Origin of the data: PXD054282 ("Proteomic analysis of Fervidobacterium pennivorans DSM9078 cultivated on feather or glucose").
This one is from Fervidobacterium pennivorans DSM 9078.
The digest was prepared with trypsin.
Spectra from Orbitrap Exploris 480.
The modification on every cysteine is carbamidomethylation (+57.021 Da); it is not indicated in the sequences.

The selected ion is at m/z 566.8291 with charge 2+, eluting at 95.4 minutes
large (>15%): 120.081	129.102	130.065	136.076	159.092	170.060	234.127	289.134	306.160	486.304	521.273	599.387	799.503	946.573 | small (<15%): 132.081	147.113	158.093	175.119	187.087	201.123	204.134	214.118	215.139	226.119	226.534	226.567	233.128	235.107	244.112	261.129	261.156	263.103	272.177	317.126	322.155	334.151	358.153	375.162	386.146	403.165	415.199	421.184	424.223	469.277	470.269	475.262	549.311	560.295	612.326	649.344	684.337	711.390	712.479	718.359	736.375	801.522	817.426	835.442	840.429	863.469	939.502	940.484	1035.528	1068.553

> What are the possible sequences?
WFSLLPTIR
Certainty: 99%
Not ruled out: none close

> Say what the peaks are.
Imm-F (120.081), y1-NH3 (158.093), Imm-W (159.092), y1 (175.119), internal SL (201.123), internal TI (215.139), internal FS (235.107), a2 (306.160), b3 (421.184), y4-NH3 (469.277), y4 (486.304), y5 (599.387), y6 (712.479), y7 (799.503), y8 (946.573)

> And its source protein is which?
Tm0771-like C-terminal domain-containing protein (Ferpe_0211, H9UA19), residues 114 to 122.